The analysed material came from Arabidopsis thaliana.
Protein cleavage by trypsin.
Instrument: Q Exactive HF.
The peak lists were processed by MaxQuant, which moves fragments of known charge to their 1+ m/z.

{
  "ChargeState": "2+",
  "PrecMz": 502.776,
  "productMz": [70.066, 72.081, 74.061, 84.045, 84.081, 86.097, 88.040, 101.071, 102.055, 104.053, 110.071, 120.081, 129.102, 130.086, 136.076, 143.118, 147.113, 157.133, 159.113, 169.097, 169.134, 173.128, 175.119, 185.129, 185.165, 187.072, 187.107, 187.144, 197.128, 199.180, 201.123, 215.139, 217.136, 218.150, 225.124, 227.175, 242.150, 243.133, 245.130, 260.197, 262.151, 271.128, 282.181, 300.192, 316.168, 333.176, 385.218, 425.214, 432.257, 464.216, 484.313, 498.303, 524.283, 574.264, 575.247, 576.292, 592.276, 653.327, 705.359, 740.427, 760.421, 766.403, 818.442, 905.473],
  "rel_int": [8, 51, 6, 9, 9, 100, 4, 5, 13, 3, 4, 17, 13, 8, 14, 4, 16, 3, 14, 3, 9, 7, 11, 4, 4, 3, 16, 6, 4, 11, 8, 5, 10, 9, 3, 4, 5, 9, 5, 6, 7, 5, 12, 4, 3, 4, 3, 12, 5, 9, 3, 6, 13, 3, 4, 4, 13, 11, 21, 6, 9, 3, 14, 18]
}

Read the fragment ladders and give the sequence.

Taking the precursor at m/z 502.776 with its charge of 2+, we get a neutral mass of 1003.537 Da.

y fragments, read from the C-terminus, starting with one water and one proton (19.018):
y1 147.113: +128.095 = K
y2 218.150: +71.037 = A
y3 333.176: +115.026 = D
y4 464.216: +131.040 = M
y5 592.276: +128.060 = Q
y6 705.359: +113.083 = L/I
y7 818.442: +113.083 = L/I
y8 905.473: +87.031 = S
End of the y ladder to MH+: 99.07 = V

b-ion series, N-terminus onward, starting at 1.007 (a proton):
b2 187.107: +186.100 = possibly S + V (order not shown)
b3 300.192: +113.085 = L/I

VSLLQMDAK, calculated mass 1003.537 Da, is the peptide that was matched. The steps do not tell L from I, so the letters chosen there are not shown by the ladders.

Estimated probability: 0.99
Interpreted peaks:
72.081 Imm-V
84.045 Imm-Q-NH3
84.081 Imm-K-NH3
86.097 Imm-L/I
88.040 Imm-D
101.071 Imm-Q
104.053 Imm-M
129.102 y1-H2O
130.086 y1-NH3
147.113 y1
159.113 a2
169.097 b2-H2O
187.072 DA internal
187.107 b2
199.180 LL-CO internal
201.123 y2-NH3
218.150 y2
227.175 LL internal
242.150 LQ internal
282.181 b3-H2O
300.192 b3
333.176 y3
464.216 y4
574.264 y5-H2O
575.247 y5-NH3
592.276 y5
705.359 y6
818.442 y7
905.473 y8